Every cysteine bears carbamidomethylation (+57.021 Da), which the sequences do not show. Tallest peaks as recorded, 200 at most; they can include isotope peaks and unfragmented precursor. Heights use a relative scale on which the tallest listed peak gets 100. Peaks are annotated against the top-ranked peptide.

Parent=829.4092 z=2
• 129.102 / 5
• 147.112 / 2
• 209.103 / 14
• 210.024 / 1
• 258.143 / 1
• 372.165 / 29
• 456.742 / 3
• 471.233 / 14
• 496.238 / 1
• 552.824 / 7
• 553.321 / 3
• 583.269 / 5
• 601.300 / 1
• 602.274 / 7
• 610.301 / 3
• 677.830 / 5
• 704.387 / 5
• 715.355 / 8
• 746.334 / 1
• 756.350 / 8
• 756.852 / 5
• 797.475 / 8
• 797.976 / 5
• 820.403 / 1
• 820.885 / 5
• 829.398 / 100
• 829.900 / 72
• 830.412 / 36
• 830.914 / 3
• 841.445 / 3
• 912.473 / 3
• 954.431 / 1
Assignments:
y1-H2O 129.102
y1 147.112
y2-H2O 258.143
internal-HAY 372.165
b7^2 456.742
internal-VHAY 471.233
y4 496.238
y5 583.269
b10-H2O^2 601.300
b10^2 610.301
b5 704.387
y6 746.334
b12^2 756.350
b12^2 iso1 756.852
parent-H2O^2 820.403
parent-NH3^2 820.885
b6 841.445
b7 912.473
y8 954.431
Proposed sequence: RWYVVHAYSGYEK 99%
Modifications: none | Molecular formula: C79H108N20O20 | Monoisotopic mass: 1656.8049 Da | Error: -0.6 ppm | Matched intensity: 26% | Cleavages seen: 7 of 12 | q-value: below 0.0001 | Source protein: Transcription termination/antitermination protein NusG (nusG, Q88QP6) | Taxon: Pseudomonas putida | Measured neutral mass: 1656.804 Da | Order taken from the database: R1-V5, Y11-E12

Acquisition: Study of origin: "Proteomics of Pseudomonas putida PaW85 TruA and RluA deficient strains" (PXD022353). Origin (species): Pseudomonas putida KT2440. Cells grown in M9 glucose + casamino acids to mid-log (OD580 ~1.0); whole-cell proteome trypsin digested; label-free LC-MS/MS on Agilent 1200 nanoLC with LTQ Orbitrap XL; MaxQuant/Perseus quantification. Conditions of this sample: strain: PaW85 (KT2440 isogenic); material: whole cells; genotype: wild type; medium: M9 glucose + casamino acids; time: mid-log phase. Enzyme used for proteolysis: trypsin. Which instrument? LTQ Orbitrap XL.